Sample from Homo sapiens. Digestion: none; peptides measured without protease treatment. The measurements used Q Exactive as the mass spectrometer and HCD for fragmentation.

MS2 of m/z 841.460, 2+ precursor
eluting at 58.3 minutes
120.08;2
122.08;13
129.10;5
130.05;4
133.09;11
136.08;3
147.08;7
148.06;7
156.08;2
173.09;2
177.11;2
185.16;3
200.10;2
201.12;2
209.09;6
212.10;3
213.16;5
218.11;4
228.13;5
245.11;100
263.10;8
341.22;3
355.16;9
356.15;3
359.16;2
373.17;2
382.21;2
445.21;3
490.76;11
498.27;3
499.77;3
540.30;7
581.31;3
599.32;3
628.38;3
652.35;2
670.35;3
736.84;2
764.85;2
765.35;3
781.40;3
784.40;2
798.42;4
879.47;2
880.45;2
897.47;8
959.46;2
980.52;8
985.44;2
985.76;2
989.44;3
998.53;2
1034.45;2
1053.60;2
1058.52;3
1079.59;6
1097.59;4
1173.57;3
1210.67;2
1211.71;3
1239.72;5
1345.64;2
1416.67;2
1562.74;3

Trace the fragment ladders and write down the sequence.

A neutral mass of 1680.905 Da follows from the precursor at m/z 841.460 with charge 2+.

Here is the y series, read from the C-terminus and starting from water plus a proton (19.018):
y1 148.06: +129.04 = E
y2 245.11: +97.05 = P
y3 373.17: +128.06 = Q
Interval from the last y ion to the full peptide (MH+): 1308.74 = unidentified residues

The b ladder begins at 1.007 (a proton) and is read from the N-terminus:
b? 498.27: +497.26 = unidentified residues
b? 599.32: +101.05 = T
b? 670.35: +71.03 = A
b? 798.42: +128.07 = Q
b? 897.47: +99.05 = V
b? 998.53: +101.06 = T
b? 1097.59: +99.06 = V
b? 1210.67: +113.08 = L/I

Between the cleavages of b 1210.67 and y 373.17, by the precursor mass: 99.08 = V

These steps get as far as <gap 497.26>TAQVTVLVQPE, leaving the gaps open. L = Leu or Ile.

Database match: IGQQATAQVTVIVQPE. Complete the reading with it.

497.26: IGQQA, 497.260 by calculation
The peptide's calculated mass is 1680.905 Da.

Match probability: 99%
Peak labels: 245.11: y2 | 355.16: y3-H2O | 980.52: b10-H2O | 897.47: b9 | 148.06: y1 | 1079.59: b11-H2O | 213.16: int. VI | 228.13: int. QV | 130.05: y1-H2O | 1097.59: b11 | 798.42: b8 | 356.15: y3-NH3 | 599.32: b6 | 498.27: b5 | 670.35: b7 | 185.16: int. VI-CO | 581.31: b6-H2O | 341.22: int. IVQ | 879.47: b9-H2O | 373.17: y3 | 998.53: b10 | 201.12: int. VT | 1210.67: b12 | 652.35: b7-H2O | 880.45: b9-NH3 | 200.10: int. QA | 173.09: int. AT